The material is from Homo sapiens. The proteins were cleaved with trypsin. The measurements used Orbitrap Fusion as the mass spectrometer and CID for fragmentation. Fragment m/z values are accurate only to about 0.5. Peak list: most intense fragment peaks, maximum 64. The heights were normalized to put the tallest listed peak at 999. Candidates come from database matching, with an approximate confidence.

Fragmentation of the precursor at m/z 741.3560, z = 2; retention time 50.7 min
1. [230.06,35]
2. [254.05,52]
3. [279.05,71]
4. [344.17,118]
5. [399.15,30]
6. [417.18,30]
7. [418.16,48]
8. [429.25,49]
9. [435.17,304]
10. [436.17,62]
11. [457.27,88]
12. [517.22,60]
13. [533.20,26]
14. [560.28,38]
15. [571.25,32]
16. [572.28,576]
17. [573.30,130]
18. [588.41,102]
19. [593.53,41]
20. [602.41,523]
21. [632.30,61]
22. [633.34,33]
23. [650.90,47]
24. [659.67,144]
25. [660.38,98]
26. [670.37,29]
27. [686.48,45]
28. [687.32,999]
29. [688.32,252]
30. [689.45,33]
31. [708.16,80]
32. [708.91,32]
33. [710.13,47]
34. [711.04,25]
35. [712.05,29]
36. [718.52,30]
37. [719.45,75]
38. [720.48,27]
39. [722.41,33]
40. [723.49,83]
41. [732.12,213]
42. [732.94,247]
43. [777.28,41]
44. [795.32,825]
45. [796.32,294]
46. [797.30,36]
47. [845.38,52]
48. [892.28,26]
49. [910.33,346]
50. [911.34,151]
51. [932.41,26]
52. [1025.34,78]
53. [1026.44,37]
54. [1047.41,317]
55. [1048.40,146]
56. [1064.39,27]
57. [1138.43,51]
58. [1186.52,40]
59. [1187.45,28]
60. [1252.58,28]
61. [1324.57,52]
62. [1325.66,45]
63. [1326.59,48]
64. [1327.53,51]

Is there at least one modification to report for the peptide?
Yes; a TMT 6/10/11-plex tag on the N-terminus.

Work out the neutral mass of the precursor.
Applying (m/z − 1.00728) × 2 yields 1480.697 Da.

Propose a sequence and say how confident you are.
[TMT6plex]-NIDDGTSDRPY (confidence 99%)

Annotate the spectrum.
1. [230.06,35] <unknown>
2. [254.05,52] <unknown>
3. [279.05,71] <y2>
4. [344.17,118] <b1>
5. [399.15,30] <unknown>
6. [417.18,30] <y3-H2O>
7. [418.16,48] <y3-NH3>
8. [429.25,49] <a2>
9. [435.17,304] <y3>
10. [436.17,62] <y3 13C>
11. [457.27,88] <b2>
12. [517.22,60] <unknown>
13. [533.20,26] <y4-NH3>
14. [560.28,38] <unknown>
15. [571.25,32] <unknown>
16. [572.28,576] <b3>
17. [573.30,130] <b3 13C>
18. [588.41,102] <unknown>
19. [593.53,41] <unknown>
20. [602.41,523] <b9²⁺>
21. [632.30,61] <unknown>
22. [633.34,33] <unknown>
23. [650.90,47] <unknown>
24. [659.67,144] <unknown>
25. [660.38,98] <unknown>
26. [670.37,29] <b4-NH3>
27. [686.48,45] <unknown>
28. [687.32,999] <b4>
29. [688.32,252] <b4 13C>
30. [689.45,33] <unknown>
31. [708.16,80] <unknown>
32. [708.91,32] <unknown>
33. [710.13,47] <unknown>
34. [711.04,25] <unknown>
35. [712.05,29] <unknown>
36. [718.52,30] <unknown>
37. [719.45,75] <unknown>
38. [720.48,27] <unknown>
39. [722.41,33] <unknown>
40. [723.49,83] <unknown>
41. [732.12,213] <parent-H2O²⁺>
42. [732.94,247] <unknown>
43. [777.28,41] <y7-H2O>
44. [795.32,825] <y7>
45. [796.32,294] <y7 13C>
46. [797.30,36] <unknown>
47. [845.38,52] <b6>
48. [892.28,26] <y8-H2O>
49. [910.33,346] <y8>
50. [911.34,151] <y8 13C>
51. [932.41,26] <b7>
52. [1025.34,78] <y9>
53. [1026.44,37] <y9 13C>
54. [1047.41,317] <b8>
55. [1048.40,146] <b8 13C>
56. [1064.39,27] <unknown>
57. [1138.43,51] <y10>
58. [1186.52,40] <b9-NH3>
59. [1187.45,28] <b9-NH3 13C>
60. [1252.58,28] <unknown>
61. [1324.57,52] <unknown>
62. [1325.66,45] <unknown>
63. [1326.59,48] <unknown>
64. [1327.53,51] <unknown>

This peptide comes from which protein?
Large ribosomal subunit protein eL27 (RPL27, P61353), residues 28 to 38.